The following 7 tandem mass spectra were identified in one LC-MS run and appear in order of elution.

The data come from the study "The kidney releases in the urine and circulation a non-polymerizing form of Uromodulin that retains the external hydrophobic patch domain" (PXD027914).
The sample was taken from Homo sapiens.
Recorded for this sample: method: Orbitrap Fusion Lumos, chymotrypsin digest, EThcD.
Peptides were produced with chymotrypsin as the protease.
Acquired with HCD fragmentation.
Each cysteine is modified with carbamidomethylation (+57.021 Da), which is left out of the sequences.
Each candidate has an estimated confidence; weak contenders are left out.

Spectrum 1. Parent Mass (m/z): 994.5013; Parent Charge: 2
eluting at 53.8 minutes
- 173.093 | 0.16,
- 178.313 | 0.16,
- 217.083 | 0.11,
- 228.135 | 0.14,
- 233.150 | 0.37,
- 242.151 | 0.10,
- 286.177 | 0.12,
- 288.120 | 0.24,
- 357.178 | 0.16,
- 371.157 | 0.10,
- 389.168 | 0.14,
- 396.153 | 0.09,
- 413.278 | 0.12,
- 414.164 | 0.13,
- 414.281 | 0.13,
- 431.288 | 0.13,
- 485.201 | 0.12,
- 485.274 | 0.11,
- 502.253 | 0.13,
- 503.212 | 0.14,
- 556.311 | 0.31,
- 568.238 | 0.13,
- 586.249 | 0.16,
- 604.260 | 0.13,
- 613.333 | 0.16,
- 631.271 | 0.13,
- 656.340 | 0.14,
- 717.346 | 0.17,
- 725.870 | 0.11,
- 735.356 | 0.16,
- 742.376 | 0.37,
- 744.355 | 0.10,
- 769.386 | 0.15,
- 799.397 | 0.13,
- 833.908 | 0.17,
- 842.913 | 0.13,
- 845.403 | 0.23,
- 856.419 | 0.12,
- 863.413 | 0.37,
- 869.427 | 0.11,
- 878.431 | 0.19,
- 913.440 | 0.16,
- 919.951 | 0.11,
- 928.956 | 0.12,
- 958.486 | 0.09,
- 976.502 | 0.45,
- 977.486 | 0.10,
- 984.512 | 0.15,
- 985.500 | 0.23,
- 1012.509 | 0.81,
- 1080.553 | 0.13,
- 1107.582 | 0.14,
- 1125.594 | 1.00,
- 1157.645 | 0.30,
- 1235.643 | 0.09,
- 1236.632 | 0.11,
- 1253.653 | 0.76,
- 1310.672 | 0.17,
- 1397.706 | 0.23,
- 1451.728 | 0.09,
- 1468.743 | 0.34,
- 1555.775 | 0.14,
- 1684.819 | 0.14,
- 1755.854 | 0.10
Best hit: LNEKAGEGGGVIQGSASEATL (confidence 0.99)
Theoretical neutral mass: 1986.9858 Da
Error: +1.1 ppm
Matched intensity: 81%
Identified fragments:
- b12+, 1125.59
- b11+, 1012.51
- b13+, 1253.65
- y10+, 976.50
- y2+, 233.15
- b7+, 742.38
- y9+, 863.41
- b16+, 1468.74
- b5+, 556.31
- int. ASE, 288.12
- y9-H2O+, 845.40
- b15+, 1397.71
- precursor-H2O++, 985.50
- b19++, 878.43
- b14+, 1310.67
- y8-H2O+, 717.35
- b18-H2O++, 833.91
- int. AT, 173.09
- b6+, 613.33
- y8+, 735.36
- b10+, 913.44
- b3+, 357.18
- a11+, 984.51
- b17-H2O++, 769.39
- int. SEAT, 389.17
- b18+, 1684.82
- b12-H2O+, 1107.58
- b2+, 228.14
- b17+, 1555.78
- b8+, 799.40
- b18++, 842.91
- y5-H2O+, 502.25
- b9+, 856.42
- y3-H2O+, 286.18
- b20++, 928.96
- b16-H2O++, 725.87
- int. SE, 217.08
- b19-H2O++, 869.43
- b13-NH3+, 1236.63
- b20-H2O++, 919.95
- b4+, 485.27
- int. IQ, 242.15
- b19+, 1755.85
- y10-H2O+, 958.49
- b16-NH3+, 1451.73
- b13-H2O+, 1235.64

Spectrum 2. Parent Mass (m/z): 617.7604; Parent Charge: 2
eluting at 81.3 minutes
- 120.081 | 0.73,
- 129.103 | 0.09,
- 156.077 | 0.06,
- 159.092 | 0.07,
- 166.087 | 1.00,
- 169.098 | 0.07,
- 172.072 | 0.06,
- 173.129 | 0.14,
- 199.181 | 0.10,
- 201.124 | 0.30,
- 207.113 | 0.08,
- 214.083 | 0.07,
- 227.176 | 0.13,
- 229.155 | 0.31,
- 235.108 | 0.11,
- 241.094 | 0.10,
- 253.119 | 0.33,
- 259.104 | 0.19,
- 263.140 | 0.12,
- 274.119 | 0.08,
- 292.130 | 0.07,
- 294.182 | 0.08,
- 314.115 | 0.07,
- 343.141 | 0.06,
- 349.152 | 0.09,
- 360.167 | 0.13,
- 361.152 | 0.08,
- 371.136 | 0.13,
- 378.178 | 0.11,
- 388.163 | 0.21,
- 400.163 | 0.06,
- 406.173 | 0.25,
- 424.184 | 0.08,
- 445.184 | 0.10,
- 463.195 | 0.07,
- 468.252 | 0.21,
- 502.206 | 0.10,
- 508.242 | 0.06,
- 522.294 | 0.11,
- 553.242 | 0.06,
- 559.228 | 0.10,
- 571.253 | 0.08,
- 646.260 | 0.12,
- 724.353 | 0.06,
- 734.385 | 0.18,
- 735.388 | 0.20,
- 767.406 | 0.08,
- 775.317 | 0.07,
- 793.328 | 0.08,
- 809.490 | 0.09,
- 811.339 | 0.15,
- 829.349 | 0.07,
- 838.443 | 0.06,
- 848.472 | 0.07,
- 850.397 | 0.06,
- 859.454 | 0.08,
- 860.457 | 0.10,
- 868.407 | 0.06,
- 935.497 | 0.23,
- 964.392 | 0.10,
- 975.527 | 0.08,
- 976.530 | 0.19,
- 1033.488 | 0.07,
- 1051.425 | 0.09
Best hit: GGGSFGGGSFGGGSF (confidence 0.99)
Theoretical neutral mass: 1233.5051 Da
Error: +1.0 ppm
Matched intensity: 51%
Identified fragments:
- y1+, 166.09
- imm. F, 120.08
- y2+, 253.12
- b5+, 406.17
- b5-H2O+, 388.16
- b4+, 259.10
- b10+, 811.34
- b9-H2O+, 646.26
- a5+, 378.18
- y2-H2O+, 235.11
- b6-H2O+, 445.18
- b4-H2O+, 241.09
- b8-H2O+, 559.23
- b7-H2O+, 502.21
- b13-H2O+, 964.39
- b14-H2O+, 1051.43
- y4-H2O+, 349.15
- y5+, 424.18
- b10-H2O+, 793.33
- y6+, 571.25
- b6+, 463.20
- y10+, 829.35
- y3-H2O+, 292.13
- b3+, 172.07
- y6-H2O+, 553.24

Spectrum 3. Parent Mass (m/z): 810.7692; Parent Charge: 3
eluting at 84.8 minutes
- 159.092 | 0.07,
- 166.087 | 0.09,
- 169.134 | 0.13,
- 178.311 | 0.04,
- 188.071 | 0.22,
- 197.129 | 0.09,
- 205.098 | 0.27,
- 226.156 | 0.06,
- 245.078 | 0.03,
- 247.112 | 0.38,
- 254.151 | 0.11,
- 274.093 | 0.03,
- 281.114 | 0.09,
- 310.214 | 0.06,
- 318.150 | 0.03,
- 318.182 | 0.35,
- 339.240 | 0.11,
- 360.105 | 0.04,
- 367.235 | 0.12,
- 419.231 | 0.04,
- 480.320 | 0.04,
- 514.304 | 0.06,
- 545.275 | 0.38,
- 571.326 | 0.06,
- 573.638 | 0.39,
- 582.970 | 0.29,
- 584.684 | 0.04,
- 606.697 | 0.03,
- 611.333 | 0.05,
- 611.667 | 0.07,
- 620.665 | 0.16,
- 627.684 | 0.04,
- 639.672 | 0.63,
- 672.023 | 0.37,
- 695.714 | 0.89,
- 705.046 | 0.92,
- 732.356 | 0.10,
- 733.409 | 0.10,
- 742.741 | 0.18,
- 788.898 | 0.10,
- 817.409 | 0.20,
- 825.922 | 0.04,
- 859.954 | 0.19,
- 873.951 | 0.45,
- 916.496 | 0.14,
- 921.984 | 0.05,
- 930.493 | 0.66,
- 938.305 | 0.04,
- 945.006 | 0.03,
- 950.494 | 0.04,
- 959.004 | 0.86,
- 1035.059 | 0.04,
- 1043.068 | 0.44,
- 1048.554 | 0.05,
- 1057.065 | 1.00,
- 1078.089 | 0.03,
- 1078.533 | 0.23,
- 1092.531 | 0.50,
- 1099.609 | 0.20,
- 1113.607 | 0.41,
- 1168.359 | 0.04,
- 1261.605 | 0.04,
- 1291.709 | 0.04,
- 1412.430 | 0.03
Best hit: TNRKERGPEEEHLGILGPVIW (confidence 0.90)
Theoretical neutral mass: 2429.2815 Da
Error: +1.7 ppm
Matched intensity: 39%
Identified fragments:
- b19++, 1057.07
- b17++, 959.00
- b16++, 930.49
- b15++, 873.95
- b20++, 1113.61
- y2+, 318.18
- y1+, 205.10
- b14++, 817.41
- int. LGPV, 367.24
- int. GPV, 254.15
- b13++, 788.90
- b12++, 732.36
- imm. W, 159.09
- y4+, 514.30
- y5+, 571.33
- int. PVI, 310.21
- b5-H2O+, 611.33
- b19-NH3++, 1048.55
- b16-NH3++, 921.98
- b17-NH3++, 950.49

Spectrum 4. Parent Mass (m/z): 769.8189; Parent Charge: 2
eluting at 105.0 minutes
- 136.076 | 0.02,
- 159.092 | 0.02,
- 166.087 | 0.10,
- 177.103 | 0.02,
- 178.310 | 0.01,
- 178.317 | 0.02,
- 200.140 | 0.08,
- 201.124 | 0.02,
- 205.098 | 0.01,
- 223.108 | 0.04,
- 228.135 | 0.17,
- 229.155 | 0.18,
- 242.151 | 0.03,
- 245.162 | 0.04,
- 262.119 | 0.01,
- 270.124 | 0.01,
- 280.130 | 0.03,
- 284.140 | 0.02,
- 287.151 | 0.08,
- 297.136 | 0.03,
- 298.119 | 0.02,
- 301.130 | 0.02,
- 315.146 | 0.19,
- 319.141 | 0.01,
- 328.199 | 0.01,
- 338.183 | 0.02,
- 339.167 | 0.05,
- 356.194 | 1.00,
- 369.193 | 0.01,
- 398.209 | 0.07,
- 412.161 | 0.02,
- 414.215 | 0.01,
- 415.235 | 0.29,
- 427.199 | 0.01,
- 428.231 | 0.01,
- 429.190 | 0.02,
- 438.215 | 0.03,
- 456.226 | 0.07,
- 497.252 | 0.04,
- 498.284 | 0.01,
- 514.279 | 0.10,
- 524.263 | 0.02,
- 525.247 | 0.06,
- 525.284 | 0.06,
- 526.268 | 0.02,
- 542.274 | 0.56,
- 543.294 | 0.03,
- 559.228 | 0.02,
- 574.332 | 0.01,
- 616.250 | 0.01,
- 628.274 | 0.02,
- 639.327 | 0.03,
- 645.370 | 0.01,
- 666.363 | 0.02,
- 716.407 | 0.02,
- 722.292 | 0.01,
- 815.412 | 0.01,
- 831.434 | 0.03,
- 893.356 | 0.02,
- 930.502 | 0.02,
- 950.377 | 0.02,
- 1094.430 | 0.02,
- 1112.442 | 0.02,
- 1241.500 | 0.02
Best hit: GGGSGGGFGGGYGSGFGGF (confidence 0.90)
Theoretical neutral mass: 1537.6222 Da
Error: +0.7 ppm
Matched intensity: 10%
Identified fragments:
- y1+, 166.09
- y2+, 223.11
- y3+, 280.13
- b8-H2O+, 559.23
- b5-H2O+, 298.12
- b15-H2O+, 1094.43
- b15+, 1112.44
- imm. Y, 136.08
- b7-H2O+, 412.16
- b12-H2O+, 893.36
- b13-H2O+, 950.38
- b16-H2O+, 1241.50
- y7+, 628.27
- y3-H2O+, 262.12
- y2-H2O+, 205.10
- b9-H2O+, 616.25
- y4+, 427.20

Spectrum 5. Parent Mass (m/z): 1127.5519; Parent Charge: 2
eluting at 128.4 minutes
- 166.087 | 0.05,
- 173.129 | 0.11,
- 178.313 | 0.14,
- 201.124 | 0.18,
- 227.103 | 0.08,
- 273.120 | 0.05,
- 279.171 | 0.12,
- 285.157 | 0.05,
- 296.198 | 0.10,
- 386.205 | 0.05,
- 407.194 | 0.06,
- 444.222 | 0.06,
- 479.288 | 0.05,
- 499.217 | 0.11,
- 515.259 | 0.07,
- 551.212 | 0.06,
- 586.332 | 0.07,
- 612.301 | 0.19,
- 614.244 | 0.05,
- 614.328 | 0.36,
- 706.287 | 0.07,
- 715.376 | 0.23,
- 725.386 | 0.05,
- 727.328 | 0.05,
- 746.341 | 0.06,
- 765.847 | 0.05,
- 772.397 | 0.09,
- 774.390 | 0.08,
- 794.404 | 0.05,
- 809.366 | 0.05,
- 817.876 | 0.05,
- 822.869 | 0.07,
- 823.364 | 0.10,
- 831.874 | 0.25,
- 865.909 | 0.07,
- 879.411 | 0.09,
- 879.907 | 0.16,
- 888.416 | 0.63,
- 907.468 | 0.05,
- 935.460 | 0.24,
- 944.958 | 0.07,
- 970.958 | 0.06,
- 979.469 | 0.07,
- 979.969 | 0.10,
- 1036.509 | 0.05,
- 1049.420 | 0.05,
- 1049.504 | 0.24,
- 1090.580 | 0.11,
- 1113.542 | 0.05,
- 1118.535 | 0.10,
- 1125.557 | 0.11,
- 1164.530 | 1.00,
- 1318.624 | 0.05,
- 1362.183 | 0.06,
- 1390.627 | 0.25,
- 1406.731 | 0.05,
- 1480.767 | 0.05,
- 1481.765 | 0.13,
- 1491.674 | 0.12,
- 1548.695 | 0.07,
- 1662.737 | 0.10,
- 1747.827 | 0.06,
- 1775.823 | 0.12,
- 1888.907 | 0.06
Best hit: SAERAVTGYNDPETGNIISLF (confidence 0.99)
Theoretical neutral mass: 2253.0913 Da
Error: -0.9 ppm
Matched intensity: 79%
Identified fragments:
- b11+, 1164.53
- b17++, 888.42
- b6+, 614.33
- b13+, 1390.63
- b16++, 831.87
- b10+, 1049.50
- b9+, 935.46
- b7+, 715.38
- int. PETGNI, 612.30
- int. VT, 201.12
- b17-NH3++, 879.91
- b17+, 1775.82
- y2+, 279.17
- b14+, 1491.67
- y10+, 1090.58
- int. VT-CO, 173.13
- int. PETGN, 499.22
- b16+, 1662.74
- b19-NH3++, 979.97
- b16-NH3++, 823.36
- b17-H2O++, 879.41
- b8+, 772.40
- int. PE, 227.10
- b18++, 944.96
- b15+, 1548.70
- b19-H2O++, 979.47
- b16-H2O++, 822.87
- b5+, 515.26
- a6+, 586.33
- b18+, 1888.91
- b14++, 746.34
- b4+, 444.22
- a17+, 1747.83
- int. TGNI, 386.21
- y4+, 479.29
- int. TGN, 273.12
- y1+, 166.09
- int. GNI, 285.16
- b15-H2O++, 765.85
- a9+, 907.47
- b20-NH3++, 1036.51

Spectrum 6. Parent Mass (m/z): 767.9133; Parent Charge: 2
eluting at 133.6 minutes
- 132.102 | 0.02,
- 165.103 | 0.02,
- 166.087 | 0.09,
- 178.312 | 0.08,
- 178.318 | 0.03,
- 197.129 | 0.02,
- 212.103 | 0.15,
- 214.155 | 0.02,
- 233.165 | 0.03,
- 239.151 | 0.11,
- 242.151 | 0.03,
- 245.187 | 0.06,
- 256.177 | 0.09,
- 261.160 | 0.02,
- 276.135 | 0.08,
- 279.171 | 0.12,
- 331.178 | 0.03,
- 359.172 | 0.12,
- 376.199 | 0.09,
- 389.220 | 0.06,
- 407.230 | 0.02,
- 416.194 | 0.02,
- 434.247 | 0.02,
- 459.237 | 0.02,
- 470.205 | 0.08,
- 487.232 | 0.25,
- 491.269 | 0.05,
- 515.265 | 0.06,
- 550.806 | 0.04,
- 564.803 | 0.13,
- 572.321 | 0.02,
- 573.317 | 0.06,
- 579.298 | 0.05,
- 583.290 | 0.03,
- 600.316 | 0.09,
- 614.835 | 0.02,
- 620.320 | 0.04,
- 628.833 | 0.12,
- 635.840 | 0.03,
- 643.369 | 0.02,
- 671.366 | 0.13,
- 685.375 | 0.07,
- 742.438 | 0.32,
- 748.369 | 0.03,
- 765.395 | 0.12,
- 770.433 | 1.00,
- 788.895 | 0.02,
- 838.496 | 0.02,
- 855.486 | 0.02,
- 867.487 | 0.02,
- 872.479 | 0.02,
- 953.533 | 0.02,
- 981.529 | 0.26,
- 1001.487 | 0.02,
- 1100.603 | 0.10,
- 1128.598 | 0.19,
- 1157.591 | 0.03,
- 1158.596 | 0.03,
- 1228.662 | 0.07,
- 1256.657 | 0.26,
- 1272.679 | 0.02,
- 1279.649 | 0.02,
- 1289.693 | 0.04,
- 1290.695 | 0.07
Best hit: VRPGGGFVPNFQLF (confidence 0.99)
Theoretical neutral mass: 1533.8092 Da
Error: +1.8 ppm
Matched intensity: 81%
Identified fragments:
- b8+, 770.43
- a8+, 742.44
- b10+, 981.53
- b12+, 1256.66
- int. PNFQ, 487.23
- b11+, 1128.60
- int. PN, 212.10
- b11++, 564.80
- b7+, 671.37
- y6+, 765.40
- y2+, 279.17
- b12++, 628.83
- int. PNF, 359.17
- b2-NH3+, 239.15
- a11+, 1100.60
- b2+, 256.18
- int. PNFQL, 600.32
- y1+, 166.09
- int. FQ, 276.14
- a12+, 1228.66
- b13++, 685.38
- y3-H2O+, 389.22
- int. PGGGFV, 515.27
- b10++, 491.27
- b12-NH3++, 620.32
- int. QL, 242.15
- y6-NH3+, 748.37
- y12+, 1279.65
- b9++, 434.25
- int. QL-CO, 214.16
- a10+, 953.53
- int. VP, 197.13
- a7+, 643.37
- b9+, 867.49
- y2-H2O+, 261.16
- int. PGGGF, 416.19
- y3+, 407.23

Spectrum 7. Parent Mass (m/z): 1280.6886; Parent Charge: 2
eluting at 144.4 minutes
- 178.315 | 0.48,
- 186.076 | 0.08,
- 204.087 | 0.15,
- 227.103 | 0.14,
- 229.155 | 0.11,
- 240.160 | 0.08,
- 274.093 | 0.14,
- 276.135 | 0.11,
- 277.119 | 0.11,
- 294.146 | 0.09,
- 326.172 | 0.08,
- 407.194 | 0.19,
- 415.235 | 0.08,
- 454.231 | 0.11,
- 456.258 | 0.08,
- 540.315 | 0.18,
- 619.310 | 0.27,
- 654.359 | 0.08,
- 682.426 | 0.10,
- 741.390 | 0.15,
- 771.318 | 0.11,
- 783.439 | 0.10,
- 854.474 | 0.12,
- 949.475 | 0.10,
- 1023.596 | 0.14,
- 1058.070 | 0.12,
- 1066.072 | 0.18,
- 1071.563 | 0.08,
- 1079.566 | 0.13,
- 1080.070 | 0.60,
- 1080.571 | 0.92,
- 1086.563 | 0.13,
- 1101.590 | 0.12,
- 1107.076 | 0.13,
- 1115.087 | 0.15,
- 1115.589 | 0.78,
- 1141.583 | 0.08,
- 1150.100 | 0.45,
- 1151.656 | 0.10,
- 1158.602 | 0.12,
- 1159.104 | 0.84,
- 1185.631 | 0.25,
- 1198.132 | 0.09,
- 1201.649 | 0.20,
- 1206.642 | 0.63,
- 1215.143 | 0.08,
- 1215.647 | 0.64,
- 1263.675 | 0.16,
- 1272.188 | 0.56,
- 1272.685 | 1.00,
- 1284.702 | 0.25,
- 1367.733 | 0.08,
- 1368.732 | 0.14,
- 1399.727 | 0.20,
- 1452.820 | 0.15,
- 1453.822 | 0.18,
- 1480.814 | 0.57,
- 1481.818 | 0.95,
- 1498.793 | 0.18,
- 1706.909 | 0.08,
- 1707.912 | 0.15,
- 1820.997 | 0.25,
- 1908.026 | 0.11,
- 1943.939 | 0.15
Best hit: RGIEILNQVQESLPELSNHASIL (confidence 0.99)
Theoretical neutral mass: 2559.3657 Da
Error: -1.2 ppm
Matched intensity: 48%
Identified fragments:
- precursor-NH3++ isotope, 1272.69
- b13+ isotope, 1481.82
- y10+, 1080.57
- b22-NH3++, 1206.64
- b13+, 1480.81
- precursor-NH3++, 1272.19
- b21-NH3++, 1150.10
- a13+ isotope, 1453.82
- y5+, 540.32
- b11-NH3+, 1263.68
- b20++, 1115.09
- a13+, 1452.82
- y7+, 741.39
- b15+ isotope, 1707.91
- b9+, 1023.60
- b12+ isotope, 1368.73
- b19++, 1079.57
- b21++, 1158.60
- y8+, 854.47
- b10+, 1151.66
- b6+, 682.43
- y6+, 654.36
- b12+, 1367.73
- b4+, 456.26
- b15+, 1706.91
- b22++, 1215.14